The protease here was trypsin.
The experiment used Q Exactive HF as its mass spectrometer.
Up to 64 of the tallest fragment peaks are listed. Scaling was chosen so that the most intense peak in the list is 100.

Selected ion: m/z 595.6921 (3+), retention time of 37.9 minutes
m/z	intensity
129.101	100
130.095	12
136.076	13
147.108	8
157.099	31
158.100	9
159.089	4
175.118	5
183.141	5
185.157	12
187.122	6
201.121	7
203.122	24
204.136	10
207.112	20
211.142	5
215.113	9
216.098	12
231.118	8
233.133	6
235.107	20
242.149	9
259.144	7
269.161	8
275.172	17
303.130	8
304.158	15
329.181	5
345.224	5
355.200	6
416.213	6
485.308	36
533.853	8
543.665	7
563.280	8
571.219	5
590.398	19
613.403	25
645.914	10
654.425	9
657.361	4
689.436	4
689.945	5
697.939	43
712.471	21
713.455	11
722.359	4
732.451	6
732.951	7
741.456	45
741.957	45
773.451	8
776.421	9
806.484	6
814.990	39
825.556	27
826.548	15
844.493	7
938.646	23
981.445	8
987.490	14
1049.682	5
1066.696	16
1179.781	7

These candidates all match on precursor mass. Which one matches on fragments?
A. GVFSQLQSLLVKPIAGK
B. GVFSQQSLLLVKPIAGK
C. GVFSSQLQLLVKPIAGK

The answer is C, GVFSSQLQLLVKPIAGK. b and y ions matched: 11 for A, 11 for B and 16 for C.

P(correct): 0.99
Annotation: 129.101 a2, 741.957 y14(2+)+i, 741.456 y14(2+), 697.939 y13(2+), 814.990 y15(2+), 485.308 y5, 157.099 b2, 825.556 y8, 613.403 y6, 938.646 y9, 712.471 y7, 235.107 int(FS), 207.112 int(FS-CO), 590.398 y11(2+), 275.172 y3, 1066.696 y10, 216.098 int(SQ), 645.914 y12-NH3(2+), 204.136 y2, 242.149 int(QL), 654.425 y12(2+), 533.853 y10(2+), 303.130 int(SSQ), 1179.781 y11, 732.951 y14-H2O(2+)+i, 543.665 y15(3+), 416.213 int(SSQL), 806.484 y15-NH3(2+), 732.451 y14-H2O(2+), 329.181 int(SQL), 1049.682 y10-NH3